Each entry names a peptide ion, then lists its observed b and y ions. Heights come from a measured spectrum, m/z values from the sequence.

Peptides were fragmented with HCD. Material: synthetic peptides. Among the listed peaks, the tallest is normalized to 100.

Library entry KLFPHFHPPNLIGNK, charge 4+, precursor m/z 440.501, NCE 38
• 147.11=45 <y1+>
• 216.13=3 <y4++>
• 242.19=5 <b2+>
• 261.16=32 <y2+>
• 303.17=3 <b7+++>
• 312.19=3 <b5++>
• 318.18=100 <y3+>
• 378.22=6 <y7++>
• 389.25=14 <b3+>
• 425.23=3 <y11+++>
• 426.75=12 <y8++>
• 431.26=47 <y4+>
• 454.25=17 <b7++>
• 486.31=3 <b4+>
• 495.28=5 <y9++>
• 502.78=6 <b8++>
• 544.35=11 <y5+>
• 608.32=14 <b10++>
• 623.37=8 <b5+>
• 658.39=6 <y6+>
• 664.87=2 <b11++>
• 755.44=14 <y7+>
• 770.43=11 <b6+>
• 852.49=21 <y8+>
• 907.49=18 <b7+>

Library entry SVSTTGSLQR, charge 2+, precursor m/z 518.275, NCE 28
• 175.12=3 <y1+>
• 187.11=41 <b2+>
• 274.14=8 <b3+>
• 303.18=2 <y2+>
• 331.19=3 <y6++>
• 381.71=1 <y7++>
• 425.22=5 <y8++>
• 503.29=5 <y4+>
• 560.32=28 <y5+>
• 661.36=28 <y6+>
• 762.41=19 <y7+>
• 849.44=100 <y8+>

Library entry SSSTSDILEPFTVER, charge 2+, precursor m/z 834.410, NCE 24
• 175.07=3 <b2+>
• 175.12=3 <y1+>
• 262.10=1 <b3+>
• 304.16=5 <y2+>
• 363.15=3 <b4+>
• 403.23=4 <y3+>
• 450.18=2 <b5+>
• 504.28=4 <y4+>
• 565.21=16 <b6+>
• 651.35=2 <y5+>
• 678.29=18 <b7+>
• 703.86=1 <y12++>
• 747.38=2 <y13++>
• 748.40=100 <y6+>
• 791.38=10 <b8+>
• 877.44=60 <y7+>
• 920.42=12 <b9+>
• 990.53=77 <y8+>
• 1103.61=16 <y9+>
• 1218.64=17 <y10+>
• 1305.67=15 <y11+>
• 1406.72=2 <y12+>
• 1493.75=1 <y13+>

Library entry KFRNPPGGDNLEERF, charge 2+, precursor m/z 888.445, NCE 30
• 276.17=5 <b2+>
• 322.19=30 <y2+>
• 432.27=40 <b3+>
• 451.23=64 <y3+>
• 546.31=88 <b4+>
• 598.81=7 <b11++>
• 615.79=10 <y11++>
• 693.36=6 <y5+>
• 750.86=20 <y13++>
• 805.91=47 <b14++>
• 807.40=100 <y6+>
• 824.40=13 <y14++>
• 969.49=90 <b9+>
• 1133.52=15 <y10+>
• 1196.62=7 <b11+>
• 1230.57=80 <y11+>
• 1325.66=36 <b12+>
• 1344.62=23 <y12+>
• 1454.70=7 <b13+>

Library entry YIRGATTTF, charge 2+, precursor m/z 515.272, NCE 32
• 166.09=100 <y1+>
• 267.13=32 <y2+>
• 433.26=8 <b3+>
• 561.31=16 <b5+>
• 662.36=28 <b6+>
• 753.39=9 <y7+>
• 763.41=47 <b7+>
• 864.46=47 <b8+>